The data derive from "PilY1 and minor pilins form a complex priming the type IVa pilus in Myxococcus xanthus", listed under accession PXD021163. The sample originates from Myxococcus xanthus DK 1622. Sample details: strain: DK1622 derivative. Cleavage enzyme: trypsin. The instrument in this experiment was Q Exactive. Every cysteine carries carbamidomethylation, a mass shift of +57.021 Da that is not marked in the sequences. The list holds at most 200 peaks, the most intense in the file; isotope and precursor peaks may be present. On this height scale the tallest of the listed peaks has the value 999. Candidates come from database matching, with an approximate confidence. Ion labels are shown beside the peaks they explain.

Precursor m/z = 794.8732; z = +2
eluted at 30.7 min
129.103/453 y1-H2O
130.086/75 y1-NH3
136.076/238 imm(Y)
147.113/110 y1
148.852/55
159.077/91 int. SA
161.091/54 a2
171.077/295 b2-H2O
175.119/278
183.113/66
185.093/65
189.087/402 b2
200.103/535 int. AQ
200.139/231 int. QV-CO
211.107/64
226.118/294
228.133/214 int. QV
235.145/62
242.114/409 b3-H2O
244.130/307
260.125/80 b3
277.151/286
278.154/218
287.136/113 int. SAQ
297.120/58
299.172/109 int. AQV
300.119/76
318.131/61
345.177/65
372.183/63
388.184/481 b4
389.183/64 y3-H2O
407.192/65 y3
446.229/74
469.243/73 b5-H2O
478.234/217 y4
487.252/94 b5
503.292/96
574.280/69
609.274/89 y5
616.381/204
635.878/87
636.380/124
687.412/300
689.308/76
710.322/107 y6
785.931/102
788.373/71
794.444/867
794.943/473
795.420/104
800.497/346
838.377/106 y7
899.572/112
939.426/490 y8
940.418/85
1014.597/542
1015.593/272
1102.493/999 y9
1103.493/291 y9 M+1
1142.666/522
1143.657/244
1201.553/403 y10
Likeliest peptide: TSAQVYTQTMAEMK
Confidence: 0.99
Chemical formula: C66H109N17O24S2
Precursor error: +2.9 ppm
Explained intensity: 50%
Bond coverage: 11 of 13
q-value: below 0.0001
Order not fixed by the main ion series: T1-S2, E12-M13